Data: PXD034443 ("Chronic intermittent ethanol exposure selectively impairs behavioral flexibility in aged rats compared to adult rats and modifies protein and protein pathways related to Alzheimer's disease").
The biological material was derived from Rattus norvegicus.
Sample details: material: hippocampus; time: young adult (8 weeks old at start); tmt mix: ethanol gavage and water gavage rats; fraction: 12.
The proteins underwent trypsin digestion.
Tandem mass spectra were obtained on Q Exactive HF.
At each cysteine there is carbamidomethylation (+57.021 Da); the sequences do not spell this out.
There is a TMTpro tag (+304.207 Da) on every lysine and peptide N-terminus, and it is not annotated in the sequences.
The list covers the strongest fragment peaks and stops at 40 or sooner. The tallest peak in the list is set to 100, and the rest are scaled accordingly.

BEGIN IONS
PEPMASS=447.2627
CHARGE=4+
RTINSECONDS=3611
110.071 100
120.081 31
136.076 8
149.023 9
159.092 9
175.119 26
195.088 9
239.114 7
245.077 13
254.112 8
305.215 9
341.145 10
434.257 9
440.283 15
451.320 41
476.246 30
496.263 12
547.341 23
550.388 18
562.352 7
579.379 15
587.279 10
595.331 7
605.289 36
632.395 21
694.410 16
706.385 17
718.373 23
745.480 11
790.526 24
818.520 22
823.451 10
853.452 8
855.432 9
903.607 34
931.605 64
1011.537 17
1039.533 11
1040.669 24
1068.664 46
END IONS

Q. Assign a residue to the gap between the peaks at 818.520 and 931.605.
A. The interval measures 113.085 and matches leucine or isoleucine (L/I), residue mass 113.084.

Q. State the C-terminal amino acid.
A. The residue is arginine (R).

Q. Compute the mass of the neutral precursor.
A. Evaluating 4 × (m/z − 1.00728) gives 1785.022 Da.

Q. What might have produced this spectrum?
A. RFPILHLESVDR [high]

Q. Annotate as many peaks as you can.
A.
imm(H) 110.071
imm(F) 120.081
y1 175.119
intact tag 305.215
y4 476.246
y5-H2O 587.279
y5 605.289
y6 718.373
a4 790.526
b4 818.520
y7 855.432
a5 903.607
b5 931.605
a6 1040.669
b6 1068.664

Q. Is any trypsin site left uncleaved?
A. The number of missed sites is 1: after R1.

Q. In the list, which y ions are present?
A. y1, y4, y5, y6 and y7.